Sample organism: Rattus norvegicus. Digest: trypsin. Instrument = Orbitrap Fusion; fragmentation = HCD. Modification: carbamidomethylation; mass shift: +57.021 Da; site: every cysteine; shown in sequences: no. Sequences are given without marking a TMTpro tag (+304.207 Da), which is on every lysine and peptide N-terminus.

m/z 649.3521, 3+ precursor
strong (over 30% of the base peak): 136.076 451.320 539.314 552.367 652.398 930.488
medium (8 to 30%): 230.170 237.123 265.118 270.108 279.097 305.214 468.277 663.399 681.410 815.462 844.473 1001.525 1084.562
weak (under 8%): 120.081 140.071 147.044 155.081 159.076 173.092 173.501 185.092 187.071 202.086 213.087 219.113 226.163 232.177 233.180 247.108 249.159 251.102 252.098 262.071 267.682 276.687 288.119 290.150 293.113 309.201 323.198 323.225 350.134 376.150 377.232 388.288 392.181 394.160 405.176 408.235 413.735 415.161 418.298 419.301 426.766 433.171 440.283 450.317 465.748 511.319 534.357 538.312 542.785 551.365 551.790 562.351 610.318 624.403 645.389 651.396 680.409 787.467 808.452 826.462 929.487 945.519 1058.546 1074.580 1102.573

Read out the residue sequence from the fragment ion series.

The precursor's neutral mass is 1945.034 Da, given m/z 649.3521 and charge 3+.

y series read C-terminus first; origin at water plus a proton (19.018):
y1 451.320: +432.302 = K(+304.21)
y2 552.367: +101.047 = T
y3 681.410: +129.043 = E
y4 844.473: +163.063 = Y
y5 945.519: +101.046 = T
The whole peptide (MH+) lies 1000.52 above the last y ion, matching a gap (residues unknown)

b ions: N-terminus first, starting mass one proton (1.007):
b1 468.277: +467.270 = Y with the terminal +304.21
b2 539.314: +71.037 = A
b3 652.398: +113.084 = L/I
b4 815.462: +163.064 = Y
b5 930.488: +115.026 = D
b6 1001.525: +71.037 = A
b7 1102.573: +101.048 = T

The sequence assigned to this spectrum is YALYDATYETK, and its computed mass is 1945.033 Da. Note that the steps do not separate L from I.

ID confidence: secure, 99%
Annotated peaks: 451.320 [y(1)]; 226.163 [y(1)²⁺]; 552.367 [y(2)]; 276.687 [y(2)²⁺]; 681.410 [y(3)]; 844.473 [y(4)]; 945.519 [y(5)]; 468.277 [b(1)]; 539.314 [b(2)]; 652.398 [b(3)]; 815.462 [b(4)]; 930.488 [b(5)]; 1001.525 [b(6)]; 1102.573 [b(7)]; 534.357 [y(2)-H2O]; 267.682 [y(2)-H2O²⁺]; 663.399 [y(3)-H2O]; 826.462 [y(4)-H2O]; 413.735 [y(4)-H2O²⁺]; 1084.562 [b(7)-H2O]; 440.283 [a(1)]; 511.319 [a(2)]; 624.403 [a(3)]; 787.467 [a(4)]; 1074.580 [a(7)]; 155.081 [int. AT-H2O]; 159.076 [int. DA-CO]; 173.092 [int. AT]; 187.071 [int. DA]; 237.123 [int. TY-CO]; 247.108 [int. TY-H2O]; 251.102 [int. YD-CO]; 265.118 [int. TY]; 270.108 [int. DAT-H2O]; 279.097 [int. YD]; 288.119 [int. DAT]; 293.113 [int. YE]; 350.134 [int. YDA]; 376.150 [int. TYE-H2O]; 392.181 [int. LYD]; 394.160 [int. TYE]; 136.076 [imm. Y]; 305.214 [whole tag]